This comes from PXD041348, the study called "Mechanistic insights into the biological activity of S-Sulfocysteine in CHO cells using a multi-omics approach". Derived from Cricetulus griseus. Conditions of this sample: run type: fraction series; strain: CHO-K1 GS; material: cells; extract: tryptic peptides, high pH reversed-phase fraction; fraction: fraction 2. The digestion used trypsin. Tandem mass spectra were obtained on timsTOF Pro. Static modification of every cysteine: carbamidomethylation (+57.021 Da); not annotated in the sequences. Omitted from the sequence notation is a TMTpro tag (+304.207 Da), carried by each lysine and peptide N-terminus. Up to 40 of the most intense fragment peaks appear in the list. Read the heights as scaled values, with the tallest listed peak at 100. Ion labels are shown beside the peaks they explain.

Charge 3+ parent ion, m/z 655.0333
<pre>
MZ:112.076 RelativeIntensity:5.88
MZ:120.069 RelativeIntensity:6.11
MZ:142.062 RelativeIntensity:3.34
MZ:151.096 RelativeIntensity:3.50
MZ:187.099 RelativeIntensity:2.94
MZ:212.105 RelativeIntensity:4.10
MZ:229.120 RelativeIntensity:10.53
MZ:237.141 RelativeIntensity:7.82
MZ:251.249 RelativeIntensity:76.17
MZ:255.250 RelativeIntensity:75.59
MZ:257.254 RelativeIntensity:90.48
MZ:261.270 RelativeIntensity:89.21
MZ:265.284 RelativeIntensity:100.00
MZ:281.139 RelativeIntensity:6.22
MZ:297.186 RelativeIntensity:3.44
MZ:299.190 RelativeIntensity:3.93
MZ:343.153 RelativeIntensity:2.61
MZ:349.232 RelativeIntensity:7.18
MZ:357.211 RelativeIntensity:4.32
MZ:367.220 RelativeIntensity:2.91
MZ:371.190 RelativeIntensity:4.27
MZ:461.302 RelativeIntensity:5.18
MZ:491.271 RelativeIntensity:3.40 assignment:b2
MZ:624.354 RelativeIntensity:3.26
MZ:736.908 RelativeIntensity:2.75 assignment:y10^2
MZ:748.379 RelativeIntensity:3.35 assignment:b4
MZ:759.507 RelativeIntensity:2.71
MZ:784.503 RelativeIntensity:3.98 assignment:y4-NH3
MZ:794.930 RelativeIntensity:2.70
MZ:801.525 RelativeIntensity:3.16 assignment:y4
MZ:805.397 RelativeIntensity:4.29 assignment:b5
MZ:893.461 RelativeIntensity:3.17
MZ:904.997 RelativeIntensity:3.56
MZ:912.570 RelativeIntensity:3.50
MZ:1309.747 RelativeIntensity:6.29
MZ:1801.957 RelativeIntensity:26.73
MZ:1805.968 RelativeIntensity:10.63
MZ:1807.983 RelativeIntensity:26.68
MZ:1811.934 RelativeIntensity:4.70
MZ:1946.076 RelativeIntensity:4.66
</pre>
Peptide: ADQEGQTQPKPR
Reliability: 0.90
Lower-ranked matches: nothing close
Modifications: only the fixed ones
Chemical formula: C71[13C]14H141N21[15N]4O27
Precursor error: +0.0 ppm
Matched intensity: 3%
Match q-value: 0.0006
Precursor neutral mass: 1962.078 Da
Order taken from the database: A1-D2, Q3-E4, Q6-Q8, P9-R12